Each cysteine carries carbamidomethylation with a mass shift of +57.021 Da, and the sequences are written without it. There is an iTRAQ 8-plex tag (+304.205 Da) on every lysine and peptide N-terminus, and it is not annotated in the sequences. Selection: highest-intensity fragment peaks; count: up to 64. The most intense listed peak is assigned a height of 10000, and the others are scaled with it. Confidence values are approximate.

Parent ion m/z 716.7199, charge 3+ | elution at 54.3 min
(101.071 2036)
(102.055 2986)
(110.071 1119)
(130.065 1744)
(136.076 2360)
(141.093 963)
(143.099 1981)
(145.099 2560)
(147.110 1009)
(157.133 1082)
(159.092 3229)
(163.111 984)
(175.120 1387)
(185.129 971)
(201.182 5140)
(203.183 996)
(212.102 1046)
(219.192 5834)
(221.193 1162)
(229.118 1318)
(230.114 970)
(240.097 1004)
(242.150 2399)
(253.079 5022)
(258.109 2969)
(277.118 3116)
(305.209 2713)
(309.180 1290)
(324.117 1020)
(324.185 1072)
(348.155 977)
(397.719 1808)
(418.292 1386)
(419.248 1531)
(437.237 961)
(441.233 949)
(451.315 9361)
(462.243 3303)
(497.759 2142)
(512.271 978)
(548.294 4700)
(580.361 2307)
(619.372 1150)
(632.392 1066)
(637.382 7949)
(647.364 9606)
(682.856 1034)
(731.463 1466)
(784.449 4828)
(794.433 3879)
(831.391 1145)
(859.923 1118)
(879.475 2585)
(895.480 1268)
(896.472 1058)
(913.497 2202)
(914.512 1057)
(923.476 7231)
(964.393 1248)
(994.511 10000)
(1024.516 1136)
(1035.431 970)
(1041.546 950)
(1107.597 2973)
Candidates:
* NEVFEALQEFGEK, 99%
PTMs: only the fixed ones; Monoisotopic mass: 2147.1360 Da; Precursor mass error: +0.9 ppm; Explained intensity: 59%; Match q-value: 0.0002; Neutral mass: 2147.138 Da; Order not fixed by the main ion series: none
Interpreted peaks:
(101.071 2036) "immonium Q"
(102.055 2986) "immonium E"
(110.071 1119) "n/a"
(130.065 1744) "n/a"
(136.076 2360) "n/a"
(141.093 963) "n/a"
(143.099 1981) "n/a"
(145.099 2560) "n/a"
(147.110 1009) "n/a"
(157.133 1082) "AL-CO internal"
(159.092 3229) "n/a"
(163.111 984) "n/a"
(175.120 1387) "n/a"
(185.129 971) "AL internal"
(201.182 5140) "n/a"
(203.183 996) "n/a"
(212.102 1046) "n/a"
(219.192 5834) "n/a"
(221.193 1162) "n/a"
(229.118 1318) "EV internal"
(230.114 970) "QE-CO internal"
(240.097 1004) "QE-H2O internal"
(242.150 2399) "LQ internal"
(253.079 5022) "n/a"
(258.109 2969) "QE internal"
(277.118 3116) "FE internal"
(305.209 2713) "n/a"
(309.180 1290) "n/a"
(324.117 1020) "n/a"
(324.185 1072) "n/a"
(348.155 977) "FEA internal"
(397.719 1808) "n/a"
(418.292 1386) "n/a"
(419.248 1531) "b1"
(437.237 961) "n/a"
(441.233 949) "n/a"
(451.315 9361) "y1"
(462.243 3303) "n/a"
(497.759 2142) "n/a"
(512.271 978) "y6-H2O++"
(548.294 4700) "b2"
(580.361 2307) "y2"
(619.372 1150) "a3"
(632.392 1066) "n/a"
(637.382 7949) "y3"
(647.364 9606) "b3"
(682.856 1034) "n/a"
(731.463 1466) "n/a"
(784.449 4828) "y4"
(794.433 3879) "b4"
(831.391 1145) "n/a"
(859.923 1118) "n/a"
(879.475 2585) "n/a"
(895.480 1268) "y5-H2O"
(896.472 1058) "y5-NH3"
(913.497 2202) "y5"
(914.512 1057) "n/a"
(923.476 7231) "b5"
(964.393 1248) "n/a"
(994.511 10000) "b6"
(1024.516 1136) "y6-NH3"
(1035.431 970) "n/a"
(1041.546 950) "y6"
(1107.597 2973) "b7"

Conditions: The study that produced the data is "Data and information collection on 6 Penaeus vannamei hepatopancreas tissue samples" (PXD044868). Sample: Penaeus vannamei. Sample conditions: material: hepatopancreas; treatment: white spot syndrome virus infection; time: 12 h post infection. enzyme=trypsin. The mass spectrometer used for acquisition was Q Exactive HF.